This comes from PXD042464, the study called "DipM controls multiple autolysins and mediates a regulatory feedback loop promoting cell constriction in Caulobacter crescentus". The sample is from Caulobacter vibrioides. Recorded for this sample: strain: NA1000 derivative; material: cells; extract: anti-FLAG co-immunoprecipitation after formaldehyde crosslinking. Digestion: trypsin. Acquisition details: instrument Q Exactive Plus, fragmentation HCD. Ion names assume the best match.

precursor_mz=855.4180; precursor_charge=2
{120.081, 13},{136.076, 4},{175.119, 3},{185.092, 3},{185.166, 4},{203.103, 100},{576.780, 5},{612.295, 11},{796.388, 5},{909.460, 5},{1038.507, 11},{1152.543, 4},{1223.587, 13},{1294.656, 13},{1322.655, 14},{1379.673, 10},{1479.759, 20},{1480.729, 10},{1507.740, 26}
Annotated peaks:
y2: 203.10
b13: 1507.74
b11: 1322.66
b10: 1223.59
Imm-F: 120.08
a11: 1294.66
b10++: 612.30
b8: 1038.51
b12: 1379.67
b6: 796.39
b7: 909.46
b9++: 576.78
b9: 1152.54
y2-H2O: 185.09
ID: FVRDFMLENAVGQPS 0.99
Mods: none | Monoisotopic mass: 1708.8243 Da | Mass error: -1.7 ppm | Explained intensity: 85% | Order taken from the database: F1-M6, P14-S15